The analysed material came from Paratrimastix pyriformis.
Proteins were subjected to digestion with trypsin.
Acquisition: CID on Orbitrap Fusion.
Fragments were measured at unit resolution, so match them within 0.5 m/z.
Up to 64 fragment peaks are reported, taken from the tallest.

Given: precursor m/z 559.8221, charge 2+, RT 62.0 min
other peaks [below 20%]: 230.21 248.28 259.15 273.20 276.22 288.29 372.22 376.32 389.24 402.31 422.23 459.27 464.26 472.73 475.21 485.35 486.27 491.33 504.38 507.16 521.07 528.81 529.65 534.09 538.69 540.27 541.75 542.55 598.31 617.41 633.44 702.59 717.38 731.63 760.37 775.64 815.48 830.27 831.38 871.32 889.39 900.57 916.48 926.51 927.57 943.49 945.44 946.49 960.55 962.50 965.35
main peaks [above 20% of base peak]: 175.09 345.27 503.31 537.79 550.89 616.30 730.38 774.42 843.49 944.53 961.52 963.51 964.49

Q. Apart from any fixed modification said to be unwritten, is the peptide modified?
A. Yes, it bears a TMT 6/10/11-plex tag on the N-terminus.

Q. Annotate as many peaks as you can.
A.
y1	175.09
y2	276.22
y3	389.24
y6	717.38
y7	774.42
b1	345.27
b2	402.31
b5	730.38
b6	843.49
b7	944.53
y2-NH3	259.15
y3-NH3	372.22
b7-H2O	926.51
a3	475.21
a6	815.48
a7	916.48
y4-NH3 or b3-NH3	486.27
y4 or b3	503.31
b4 or y5	616.30
prec-H2O(2+)	550.89
b7 M+1	945.44

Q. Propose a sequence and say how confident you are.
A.
- (tmt)-DGTLNITR (0.99)

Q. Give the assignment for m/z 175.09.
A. Ion: y1. m/z: 175.09. Corresponds to the last residue (R), charge 1+.

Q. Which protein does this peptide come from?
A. RING-type domain-containing protein (PAPYR_2627, A0ABQ8UUW8), residues 935 to 942.

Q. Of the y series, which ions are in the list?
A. y1, y2, y3, y6 and y7.

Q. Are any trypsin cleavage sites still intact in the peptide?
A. No missed cleavages.